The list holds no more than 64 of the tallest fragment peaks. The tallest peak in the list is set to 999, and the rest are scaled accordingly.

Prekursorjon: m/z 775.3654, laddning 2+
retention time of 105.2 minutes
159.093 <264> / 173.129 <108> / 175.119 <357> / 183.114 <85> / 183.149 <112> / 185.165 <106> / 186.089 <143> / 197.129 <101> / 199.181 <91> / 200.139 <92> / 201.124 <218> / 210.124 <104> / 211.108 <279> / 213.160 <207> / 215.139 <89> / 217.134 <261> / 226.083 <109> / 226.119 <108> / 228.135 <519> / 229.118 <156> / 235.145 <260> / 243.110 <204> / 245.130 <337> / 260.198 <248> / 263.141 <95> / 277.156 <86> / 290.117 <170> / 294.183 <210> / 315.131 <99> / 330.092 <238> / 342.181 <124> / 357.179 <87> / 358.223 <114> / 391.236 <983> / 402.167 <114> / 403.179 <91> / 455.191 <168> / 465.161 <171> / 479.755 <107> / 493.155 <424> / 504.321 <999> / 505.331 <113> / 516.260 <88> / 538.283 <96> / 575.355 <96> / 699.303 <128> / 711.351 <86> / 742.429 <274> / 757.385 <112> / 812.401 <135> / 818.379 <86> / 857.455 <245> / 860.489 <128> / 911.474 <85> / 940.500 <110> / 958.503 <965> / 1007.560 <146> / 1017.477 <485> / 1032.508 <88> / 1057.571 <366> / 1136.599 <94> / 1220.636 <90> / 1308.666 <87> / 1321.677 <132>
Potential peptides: {"C(pyrocam)WYVTDTHPFLK": "75%"}
Precursor neutral mass: 1548.716 Da
Identified fragments: 504.321: y4; 958.503: y8; 493.155: b3; 1057.571: y9; 742.429: y6; 159.093: imm(W); 260.198: y2; 857.455: y7; 330.092: b2; 465.161: a3; 455.191: TDTH internal; 940.500: y8-H2O; 479.755: y8(2+); 1220.636: y10

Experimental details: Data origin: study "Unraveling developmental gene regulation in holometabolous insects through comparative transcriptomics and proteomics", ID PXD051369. Biological source: Bombyx mori. Recorded for this sample: material: whole animal; time: pupa, day 3 post-pupation; stage: pupa. Protease for the digest: trypsin. Which instrument and fragmentation? Orbitrap Exploris 480 and HCD.